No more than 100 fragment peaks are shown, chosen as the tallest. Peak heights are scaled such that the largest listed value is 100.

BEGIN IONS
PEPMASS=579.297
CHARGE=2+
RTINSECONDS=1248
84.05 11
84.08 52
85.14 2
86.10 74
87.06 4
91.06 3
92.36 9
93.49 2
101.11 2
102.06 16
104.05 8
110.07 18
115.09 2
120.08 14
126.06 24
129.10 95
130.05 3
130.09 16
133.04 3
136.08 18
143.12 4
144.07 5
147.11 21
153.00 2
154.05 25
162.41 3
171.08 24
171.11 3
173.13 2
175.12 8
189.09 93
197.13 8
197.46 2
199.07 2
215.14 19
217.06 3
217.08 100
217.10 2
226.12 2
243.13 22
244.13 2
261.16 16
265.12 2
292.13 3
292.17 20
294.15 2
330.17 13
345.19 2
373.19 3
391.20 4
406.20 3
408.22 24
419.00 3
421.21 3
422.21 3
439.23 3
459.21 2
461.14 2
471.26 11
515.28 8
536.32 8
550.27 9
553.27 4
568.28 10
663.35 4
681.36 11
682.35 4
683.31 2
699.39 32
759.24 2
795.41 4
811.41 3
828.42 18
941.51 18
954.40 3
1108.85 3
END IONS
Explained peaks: y_1+ +K at 147.11, y_2+ +N at 261.16, y_3+ +F at 408.22, y_4+ +K at 536.32, y_5+ +Y at 699.39, y_6+ +E at 828.42, y_7+ +L at 941.51, y_7++ at 471.26, b_2+ +SE at 217.08, b_3+ +L at 330.17, b_4+ +E at 459.21, y_1-H2O+ at 129.10, y_1-NH3+ at 130.09, y_2-NH3+ at 244.13, y_3-NH3+ at 391.20, y_5-NH3+ at 682.35, y_6-NH3++ at 406.20, b_2-H2O+ at 199.07, a_2+ at 189.09, int. EL-CO at 215.14, int. EL at 243.13, int. YK at 292.17, int. YKF at 439.23, int. EYKF at 568.28, imm E-H2O at 84.05, imm K-NH3 at 84.08, imm L/I at 86.10, imm N at 87.06, imm K at 101.11, imm E at 102.06, imm F at 120.08, imm Y at 136.08
Matches:
1) SELEYKFNK: 0.99
Explained intensity: 76% | Neutral mass: 1156.579 Da | Residues the ladder does not order: S1-E2

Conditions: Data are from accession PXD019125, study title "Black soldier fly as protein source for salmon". Sample from Salmo salar. Protease used: trypsin. The fragmentation method was HCD, and the measurements were made on Q Exactive.